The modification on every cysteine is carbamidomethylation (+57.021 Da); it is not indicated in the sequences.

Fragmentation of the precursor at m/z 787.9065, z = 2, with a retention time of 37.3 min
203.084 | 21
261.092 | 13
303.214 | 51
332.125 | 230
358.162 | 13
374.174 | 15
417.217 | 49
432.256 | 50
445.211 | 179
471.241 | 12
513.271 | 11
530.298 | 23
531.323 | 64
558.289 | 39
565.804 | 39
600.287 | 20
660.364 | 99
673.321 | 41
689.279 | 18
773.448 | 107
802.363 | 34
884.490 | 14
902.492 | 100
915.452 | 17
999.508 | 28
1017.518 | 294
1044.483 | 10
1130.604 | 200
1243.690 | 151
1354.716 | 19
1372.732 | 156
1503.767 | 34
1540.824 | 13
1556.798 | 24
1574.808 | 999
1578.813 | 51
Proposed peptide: AMEIIDELEVEKR (confidence 99%)
Formula: C67H115N17O24S
Calculated mass: 1573.8022 Da
Precursor mass error: -2.4 ppm
Bonds covered: 11 of 12
Organism: Caulobacter vibrioides
Measured neutral mass: 1573.798 Da
Interpreted peaks: b2+ = 203.084, internal-ME = 261.092, y2+ = 303.214, b3+ = 332.125, internal-IDE = 358.162, internal-MEI = 374.174, a4+ = 417.217, y3+ = 432.256, b4+ = 445.211, internal-EIID = 471.241, a5+ = 530.298, y4+ = 531.323, b5+ = 558.289, y9++ = 565.804, y5+ = 660.364, b6+ = 673.321, y6+ = 773.448, b7+ = 802.363, y7-H2O+ = 884.490, y7+ = 902.492, b8+ = 915.452, y8-H2O+ = 999.508, y8+ = 1017.518, b9+ = 1044.483, y9+ = 1130.604, y10+ = 1243.690, y11-H2O+ = 1354.716, y11+ = 1372.732, y12+ = 1503.767, precursor+ = 1574.808

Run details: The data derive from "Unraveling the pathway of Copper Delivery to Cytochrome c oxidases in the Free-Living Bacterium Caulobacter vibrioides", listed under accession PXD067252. The sample comes from Caulobacter vibrioides NA1000. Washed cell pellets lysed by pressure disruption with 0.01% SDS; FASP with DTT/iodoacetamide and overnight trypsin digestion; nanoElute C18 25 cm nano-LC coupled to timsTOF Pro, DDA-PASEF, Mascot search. Recorded for this sample: strain: NA1000; material: whole cells. Peptides were generated by digestion with trypsin. Acquisition was done on timsTOF Pro.